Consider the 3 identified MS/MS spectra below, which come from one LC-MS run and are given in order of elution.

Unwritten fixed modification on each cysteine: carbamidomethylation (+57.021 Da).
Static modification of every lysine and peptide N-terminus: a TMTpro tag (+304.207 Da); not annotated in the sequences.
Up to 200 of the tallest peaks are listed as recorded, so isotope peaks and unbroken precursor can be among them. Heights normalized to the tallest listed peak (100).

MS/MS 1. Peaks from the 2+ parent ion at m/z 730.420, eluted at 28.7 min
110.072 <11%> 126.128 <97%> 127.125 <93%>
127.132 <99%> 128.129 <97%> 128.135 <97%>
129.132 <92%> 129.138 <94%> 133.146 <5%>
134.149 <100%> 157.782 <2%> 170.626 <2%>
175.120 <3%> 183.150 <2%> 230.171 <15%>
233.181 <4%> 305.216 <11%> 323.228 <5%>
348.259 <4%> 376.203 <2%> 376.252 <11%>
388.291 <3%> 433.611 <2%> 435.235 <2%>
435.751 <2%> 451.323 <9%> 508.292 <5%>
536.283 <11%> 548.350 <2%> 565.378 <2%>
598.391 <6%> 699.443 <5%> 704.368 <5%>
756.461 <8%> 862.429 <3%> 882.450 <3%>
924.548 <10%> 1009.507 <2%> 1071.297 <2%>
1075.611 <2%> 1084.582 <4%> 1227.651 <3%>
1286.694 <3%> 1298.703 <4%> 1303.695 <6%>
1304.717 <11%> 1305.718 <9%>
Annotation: y1 +K 451.323 | y2 +F 598.391 | y3 +T 699.443 | y4 +G 756.461 | y6 +PA 924.548 | y7 +C 1084.582 | b1 +A 376.252 | b2 +C 536.283 | b4 +PA 704.368 | b6 +GT 862.429 | b7 +F 1009.507 | a1 348.259 | a2 508.292 | intact tag 305.216 | reporter ion 126.128 | reporter ion 127.125 | reporter ion 127.132 | reporter ion 128.129 | reporter ion 128.135 | reporter ion 129.132 | reporter ion 129.138 | reporter ion 133.146 | reporter ion 134.149
Sequence: ACPAGTFK [high]
Cleavages seen: 6 of 7

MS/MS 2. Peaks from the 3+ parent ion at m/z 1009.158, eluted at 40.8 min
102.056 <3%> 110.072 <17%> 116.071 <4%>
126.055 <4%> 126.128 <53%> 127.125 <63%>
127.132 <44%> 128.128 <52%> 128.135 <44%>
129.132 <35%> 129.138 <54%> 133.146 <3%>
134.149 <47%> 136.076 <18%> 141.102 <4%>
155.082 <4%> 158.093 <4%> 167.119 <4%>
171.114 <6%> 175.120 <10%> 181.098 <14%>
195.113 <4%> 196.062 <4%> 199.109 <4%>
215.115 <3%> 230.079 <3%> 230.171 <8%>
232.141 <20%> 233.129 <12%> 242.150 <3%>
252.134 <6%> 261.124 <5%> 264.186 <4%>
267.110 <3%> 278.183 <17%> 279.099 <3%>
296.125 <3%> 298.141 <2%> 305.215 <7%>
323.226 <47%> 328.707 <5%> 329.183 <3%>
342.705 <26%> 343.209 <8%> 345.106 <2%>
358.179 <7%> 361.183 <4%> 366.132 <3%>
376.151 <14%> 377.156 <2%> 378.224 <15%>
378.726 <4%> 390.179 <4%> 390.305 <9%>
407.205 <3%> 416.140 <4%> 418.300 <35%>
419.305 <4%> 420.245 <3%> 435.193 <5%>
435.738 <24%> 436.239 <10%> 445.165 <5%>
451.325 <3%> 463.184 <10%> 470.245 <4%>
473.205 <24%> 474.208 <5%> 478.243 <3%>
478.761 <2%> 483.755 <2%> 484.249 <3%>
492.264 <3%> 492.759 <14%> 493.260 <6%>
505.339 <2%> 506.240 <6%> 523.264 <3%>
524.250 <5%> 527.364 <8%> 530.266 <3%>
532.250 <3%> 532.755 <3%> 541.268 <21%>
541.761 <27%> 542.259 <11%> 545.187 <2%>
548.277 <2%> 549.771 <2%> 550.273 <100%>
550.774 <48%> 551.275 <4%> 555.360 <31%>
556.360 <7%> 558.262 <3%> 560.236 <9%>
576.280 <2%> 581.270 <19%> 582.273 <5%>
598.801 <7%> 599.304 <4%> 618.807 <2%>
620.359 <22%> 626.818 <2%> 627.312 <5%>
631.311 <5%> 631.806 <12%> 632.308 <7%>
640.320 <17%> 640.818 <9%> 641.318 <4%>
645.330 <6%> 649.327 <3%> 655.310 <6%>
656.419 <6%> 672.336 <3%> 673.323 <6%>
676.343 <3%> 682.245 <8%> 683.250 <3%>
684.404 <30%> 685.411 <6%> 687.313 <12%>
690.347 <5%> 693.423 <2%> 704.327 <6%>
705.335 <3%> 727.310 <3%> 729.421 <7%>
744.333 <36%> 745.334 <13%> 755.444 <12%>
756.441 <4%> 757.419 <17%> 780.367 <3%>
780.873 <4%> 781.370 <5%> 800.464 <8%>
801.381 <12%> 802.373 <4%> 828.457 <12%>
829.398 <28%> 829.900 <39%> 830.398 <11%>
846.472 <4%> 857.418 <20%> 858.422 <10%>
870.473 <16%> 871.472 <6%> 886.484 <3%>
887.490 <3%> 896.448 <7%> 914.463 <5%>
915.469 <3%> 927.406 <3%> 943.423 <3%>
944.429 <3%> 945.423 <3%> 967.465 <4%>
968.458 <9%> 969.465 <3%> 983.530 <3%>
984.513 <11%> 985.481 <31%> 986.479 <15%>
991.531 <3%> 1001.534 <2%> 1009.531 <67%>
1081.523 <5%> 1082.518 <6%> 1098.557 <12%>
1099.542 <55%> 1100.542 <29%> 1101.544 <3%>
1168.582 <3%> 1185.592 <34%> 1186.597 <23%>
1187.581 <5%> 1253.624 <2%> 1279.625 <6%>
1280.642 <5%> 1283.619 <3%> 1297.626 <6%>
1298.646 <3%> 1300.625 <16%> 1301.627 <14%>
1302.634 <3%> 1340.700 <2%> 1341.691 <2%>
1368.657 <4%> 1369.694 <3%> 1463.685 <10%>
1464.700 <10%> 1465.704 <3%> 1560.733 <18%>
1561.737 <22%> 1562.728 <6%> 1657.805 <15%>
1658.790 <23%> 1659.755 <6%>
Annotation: y1 +R 175.120 | y2 +G 232.141 | y3 +E 361.183 | y3^2+ 181.098 | y4 +Y 524.250 | y5 +G 581.270 | y6 +Y 744.333 | y7 +I 857.418 | y8 +Q 985.481 | y9 +I 1098.557 | y10 +S 1185.592 | y11 +D 1300.625 | y12 +Y 1463.685 | y13 +P 1560.733 | y13^2+ 780.873 | y14 +P 1657.805 | y14^2+ 829.398 | b1 +L 418.300 | b2 +H 555.360 | b2^2+ 278.183 | b3 +E 684.404 | b3^2+ 342.705 | b4 +A 755.444 | b4^2+ 378.224 | b5 +D 870.473 | b5^2+ 435.738 | b6 +N 984.513 | b6^2+ 492.759 | b7 +D 1099.542 | b7^2+ 550.273 | b8^2+ +P 598.801 | b9 +T 1297.626 | b9^2+ 649.327 | y1-17 158.093 | y2-17 215.115 | y4-18 506.240 | y6-17 727.310 | y8-17 968.458 | b6-18^2+ 483.755 | b6-17^2+ 484.249 | b7-18 1081.523 | b7-17 1082.518 | b7-18^2+ 541.268 | b7-17^2+ 541.761 | b9-18 1279.625 | b9-18^2+ 640.320 | a1 390.305 | a2 527.364 | internal PP-28 167.119 | internal PT-28 171.114 | internal PP 195.113 | internal PT 199.109 | internal DN 230.079 | internal PY-28 233.129 | internal IQ 242.150 | internal PY 261.124 | internal HE 267.110 | internal YD 279.099 | internal SIQ 329.183 | internal DND 345.106 | internal PPY 358.179 | internal YDS 366.132 | internal PYD 376.151 | internal ADND 416.140 | internal PYDS 463.184 | internal PPYD 473.205 | internal PPYDS 560.236 | internal PTAPPY 627.312 | internal PPYDSI 673.323 | internal PYDSIQ 704.327 | imm. E 102.056 | imm. H 110.072 | imm. Y 136.076 | intact tag 305.215 | reporter ion 126.128 | reporter ion 127.125 | reporter ion 127.132 | reporter ion 128.128 | reporter ion 128.135 | reporter ion 129.132 | reporter ion 129.138 | reporter ion 133.146 | reporter ion 134.149 | b3^2+ isotope 343.209 | internal PYD isotope 377.156 | b4^2+ isotope 378.726 | b1 isotope 419.305 | b5^2+ isotope 436.239 | internal PPYD isotope 474.208 | b6^2+ isotope 493.260 | b7-17^2+ isotope 542.259 | b7^2+ isotope 550.774 | b7^2+ 2nd isotope 551.275 | b2 isotope 556.360 | y5 isotope 582.273 | b8^2+ isotope 599.304 | b9-18^2+ isotope 640.818 | b9-18^2+ 2nd isotope 641.318 | b3 isotope 685.411 | internal PYDSIQ isotope 705.335 | y6 isotope 745.334 | b4 isotope 756.441 | y13^2+ isotope 781.370 | y14^2+ isotope 829.900 | y14^2+ 2nd isotope 830.398 | y7 isotope 858.422 | b5 isotope 871.472 | y8-17 isotope 969.465 | y8 isotope 986.479 | b7 isotope 1100.542 | b7 2nd isotope 1101.544 | y10 isotope 1186.597 | y11 isotope 1301.627 | y11 2nd isotope 1302.634 | y12 isotope 1464.700 | y12 2nd isotope 1465.704 | y13 isotope 1561.737 | y13 2nd isotope 1562.728
Sequence: LHEADNDPTAPPYDSIQIYGYEGR [high]
Cleavages seen: 23 of 23

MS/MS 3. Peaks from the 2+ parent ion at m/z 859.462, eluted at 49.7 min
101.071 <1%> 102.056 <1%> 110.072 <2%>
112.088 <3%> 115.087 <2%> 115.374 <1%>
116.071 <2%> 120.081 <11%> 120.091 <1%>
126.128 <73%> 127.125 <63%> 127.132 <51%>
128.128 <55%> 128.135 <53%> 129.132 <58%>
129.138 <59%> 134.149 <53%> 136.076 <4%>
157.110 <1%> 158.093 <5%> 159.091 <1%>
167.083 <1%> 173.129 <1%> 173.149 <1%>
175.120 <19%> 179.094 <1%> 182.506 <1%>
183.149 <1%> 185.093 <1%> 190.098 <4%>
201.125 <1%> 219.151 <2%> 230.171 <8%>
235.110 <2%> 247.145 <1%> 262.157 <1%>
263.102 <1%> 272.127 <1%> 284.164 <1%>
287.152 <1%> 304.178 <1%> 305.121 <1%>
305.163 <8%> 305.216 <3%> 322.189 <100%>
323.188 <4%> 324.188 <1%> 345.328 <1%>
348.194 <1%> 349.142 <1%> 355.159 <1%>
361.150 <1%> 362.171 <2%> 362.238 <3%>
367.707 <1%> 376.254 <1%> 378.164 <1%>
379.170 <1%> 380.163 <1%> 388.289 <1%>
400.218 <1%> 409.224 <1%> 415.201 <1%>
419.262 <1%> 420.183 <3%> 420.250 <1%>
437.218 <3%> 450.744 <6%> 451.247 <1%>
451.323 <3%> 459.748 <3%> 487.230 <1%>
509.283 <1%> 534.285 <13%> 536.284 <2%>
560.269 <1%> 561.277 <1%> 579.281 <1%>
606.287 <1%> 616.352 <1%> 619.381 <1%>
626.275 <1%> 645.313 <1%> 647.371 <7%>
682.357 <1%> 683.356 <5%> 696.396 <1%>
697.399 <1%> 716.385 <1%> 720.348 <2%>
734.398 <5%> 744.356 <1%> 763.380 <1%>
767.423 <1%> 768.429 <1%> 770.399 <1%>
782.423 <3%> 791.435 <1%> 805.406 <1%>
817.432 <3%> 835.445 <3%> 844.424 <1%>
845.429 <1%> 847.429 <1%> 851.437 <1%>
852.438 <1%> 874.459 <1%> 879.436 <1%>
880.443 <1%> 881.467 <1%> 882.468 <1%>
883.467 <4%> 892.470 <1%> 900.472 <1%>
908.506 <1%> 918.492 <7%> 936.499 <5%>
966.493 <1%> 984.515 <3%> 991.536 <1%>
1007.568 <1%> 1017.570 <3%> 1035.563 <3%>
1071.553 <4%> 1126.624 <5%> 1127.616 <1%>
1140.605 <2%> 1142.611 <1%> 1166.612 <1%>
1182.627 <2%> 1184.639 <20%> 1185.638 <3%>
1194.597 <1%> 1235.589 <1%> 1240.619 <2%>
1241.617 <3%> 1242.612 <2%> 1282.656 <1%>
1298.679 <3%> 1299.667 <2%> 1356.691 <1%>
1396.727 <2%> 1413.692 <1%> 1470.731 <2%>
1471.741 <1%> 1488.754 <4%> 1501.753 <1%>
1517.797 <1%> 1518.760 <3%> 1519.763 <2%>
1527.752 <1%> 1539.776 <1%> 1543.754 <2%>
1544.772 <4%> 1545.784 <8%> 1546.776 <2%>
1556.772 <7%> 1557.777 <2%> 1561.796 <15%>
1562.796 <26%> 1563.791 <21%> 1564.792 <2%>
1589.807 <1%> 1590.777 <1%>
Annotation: y1 +R 175.120 | y2 +F 322.189 | y3 +D 437.218 | y4 +V 536.284 | y5 +F 683.356 | y6 +V 782.423 | y7 +T 883.467 | y8 +T 984.515 | y9 +S 1071.553 | y10 +L 1184.639 | y12 +GD 1356.691 | b1 +G 362.238 | b2 +G 419.262 | b3 +D 534.285 | b4 +L 647.371 | b5 +S 734.398 | b6 +T 835.445 | b7 +T 936.499 | b8 +V 1035.563 | b9 +F 1182.627 | b11 +VD 1396.727 | y1-18 157.110 | y1-17 158.093 | y2-18 304.178 | y2-17 305.163 | y3-17 420.183 | y8-18 966.493 | y10-18 1166.612 | y11-17 1282.656 | b5-18 716.385 | b6-18 817.432 | b7-18 918.492 | b8-18 1017.570 | a7 908.506 | a8 1007.568 | internal LS-28 173.129 | internal LS 201.125 | internal VF-28 219.151 | internal DF-28 235.110 | internal VF 247.145 | internal DF 263.102 | internal TVF 348.194 | internal FVD 362.171 | imm. R-17 112.088 | imm. F 120.081 | intact tag 305.216 | reporter ion 126.128 | reporter ion 127.125 | reporter ion 127.132 | reporter ion 128.128 | reporter ion 128.135 | reporter ion 129.132 | reporter ion 129.138 | reporter ion 134.149 | y10 isotope 1185.638
Sequence: GGDLSTTVFVDFR [high]
Cleavages seen: 12 of 12

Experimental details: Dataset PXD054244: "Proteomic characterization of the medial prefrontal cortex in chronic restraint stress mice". The sample derives from Mus musculus. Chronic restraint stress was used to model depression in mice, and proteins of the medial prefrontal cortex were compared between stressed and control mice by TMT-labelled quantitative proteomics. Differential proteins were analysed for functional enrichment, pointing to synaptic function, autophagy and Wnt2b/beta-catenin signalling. Experimental condition: material: medial prefrontal cortex. The digest was prepared with trypsin. Tandem mass spectra were obtained on Orbitrap Fusion Lumos.